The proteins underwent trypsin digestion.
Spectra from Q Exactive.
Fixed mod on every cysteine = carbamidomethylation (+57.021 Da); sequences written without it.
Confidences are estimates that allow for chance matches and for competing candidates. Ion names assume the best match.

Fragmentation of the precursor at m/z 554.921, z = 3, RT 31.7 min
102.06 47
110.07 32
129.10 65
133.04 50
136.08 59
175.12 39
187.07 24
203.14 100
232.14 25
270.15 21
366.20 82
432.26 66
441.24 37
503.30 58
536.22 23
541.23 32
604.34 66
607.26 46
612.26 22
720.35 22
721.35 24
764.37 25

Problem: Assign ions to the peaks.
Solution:
ion	m/z
immonium E	102.06
immonium C(cam)	133.04
y1	175.12
y2	232.14
y4	432.26
y5	503.30
b5	541.23
y6	604.34
b6	612.26
y7	764.37

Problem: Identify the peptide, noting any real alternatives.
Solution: DPEQAATGECTATVGR (confidence 0.99)

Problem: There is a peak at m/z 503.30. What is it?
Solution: Ion y5 is the peak at m/z 503.30: the last 5 residues (ATVGR), charge 1+.

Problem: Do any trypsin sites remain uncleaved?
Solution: No.